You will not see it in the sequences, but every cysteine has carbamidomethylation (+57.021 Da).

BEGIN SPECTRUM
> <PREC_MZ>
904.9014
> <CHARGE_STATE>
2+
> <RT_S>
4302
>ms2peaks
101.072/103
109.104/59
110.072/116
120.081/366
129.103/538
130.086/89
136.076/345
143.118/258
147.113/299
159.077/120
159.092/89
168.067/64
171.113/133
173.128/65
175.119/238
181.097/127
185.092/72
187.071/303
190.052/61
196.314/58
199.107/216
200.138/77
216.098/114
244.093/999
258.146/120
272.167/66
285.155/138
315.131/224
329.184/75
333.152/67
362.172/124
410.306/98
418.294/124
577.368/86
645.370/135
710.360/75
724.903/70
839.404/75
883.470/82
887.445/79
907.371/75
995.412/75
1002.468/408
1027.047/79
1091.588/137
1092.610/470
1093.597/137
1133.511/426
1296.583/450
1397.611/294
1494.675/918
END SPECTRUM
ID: DAGAPTYMYEFQYRP
Posterior probability: 0.99
Modifications: none
Calculated mass: 1807.7876 Da
Intensity explained: 59%
Backbone bonds with an ion: 10 of 14
From protein: Liver carboxylesterase 1 (CES1, P23141)
Measured neutral mass: 1807.788 Da
Order not shown by the fragments: D1-A2, F11-Y13, R14-P15
Peak identities:
244.093  b3
1494.675  y11
1296.583  y9
1133.511  y8
1002.468  y7
120.081  F immonium
136.076  Y immonium
187.071  b2
1397.611  y10
315.131  b4
199.107  int. PT
171.113  int. PT-CO
181.097  int. PT-H2O
362.172  int. PTY
159.077  a2
216.098  a3
101.072  Q immonium
710.360  y5
839.404  y6
272.167  y2

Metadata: The sample comes from Homo sapiens. Method used for fragmentation: HCD.